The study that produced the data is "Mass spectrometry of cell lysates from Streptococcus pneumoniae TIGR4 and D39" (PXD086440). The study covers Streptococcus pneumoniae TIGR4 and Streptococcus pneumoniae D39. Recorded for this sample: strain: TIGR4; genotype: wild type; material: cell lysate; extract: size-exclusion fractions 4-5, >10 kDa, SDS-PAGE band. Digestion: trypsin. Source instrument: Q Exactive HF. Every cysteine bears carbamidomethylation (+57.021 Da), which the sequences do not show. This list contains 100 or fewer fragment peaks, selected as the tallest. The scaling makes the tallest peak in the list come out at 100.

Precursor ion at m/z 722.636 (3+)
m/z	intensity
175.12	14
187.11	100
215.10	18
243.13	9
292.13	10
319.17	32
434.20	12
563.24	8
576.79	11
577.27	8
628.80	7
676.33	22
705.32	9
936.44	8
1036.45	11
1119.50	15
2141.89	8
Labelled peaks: 175.12 y1 | 319.17 y3 | 434.20 y4 | 563.24 y5 | 676.33 y6 | 215.10 b2 | 187.11 a2 | 243.13 LE internal
Suggested sequence: DVEGAFYHM[Oxidation]NYM[Oxidation]LEDGSR (confidence 0.90)
Modified residues: oxidation on M9 and oxidation on M12
Elemental formula: C92H132N24O33S2
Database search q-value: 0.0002
Source protein: Valine--tRNA ligase (valS, Q97S45)
Residues: 195-212
Species: Streptococcus pneumoniae
Precursor neutral mass: 2164.886 Da
Stretches of unproven order: D1-V2, E3-M12, G16-S17